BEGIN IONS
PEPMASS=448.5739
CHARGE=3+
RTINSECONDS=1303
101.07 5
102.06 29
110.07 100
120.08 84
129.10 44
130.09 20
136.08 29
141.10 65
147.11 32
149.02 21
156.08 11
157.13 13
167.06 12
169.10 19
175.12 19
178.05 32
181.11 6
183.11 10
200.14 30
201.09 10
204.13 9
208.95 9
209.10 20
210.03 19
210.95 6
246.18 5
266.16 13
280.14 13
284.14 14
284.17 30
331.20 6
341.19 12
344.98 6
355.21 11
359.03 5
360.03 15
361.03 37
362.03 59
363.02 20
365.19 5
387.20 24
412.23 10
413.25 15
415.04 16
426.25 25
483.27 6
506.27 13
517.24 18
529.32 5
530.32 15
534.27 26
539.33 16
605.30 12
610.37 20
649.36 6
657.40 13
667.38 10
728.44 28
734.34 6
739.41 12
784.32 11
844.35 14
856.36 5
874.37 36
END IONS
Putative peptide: (cam)-KSNFAEALAAHK (40%); K(cam)SNFAEALAAHK (25%)
Explained peaks (first sequence): 102.06 E immonium; 110.07 H immonium; 120.08 F immonium; 129.10 y1-H2O; 130.09 y1-NH3; 147.11 y1; 266.16 y2-H2O; 280.14 internal AAH; 284.17 y2; 355.21 y3; 387.20 b3; 426.25 y4; 506.27 a4; 517.24 b4-NH3; 534.27 b4; 539.33 y5; 605.30 b5; 610.37 y6; 734.34 b6; 739.41 y7

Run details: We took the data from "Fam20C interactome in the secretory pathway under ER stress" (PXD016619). The sample was sourced from Homo sapiens. Protease used: trypsin. The peptide ions were fragmented by HCD; the mass spectrometer was Q Exactive.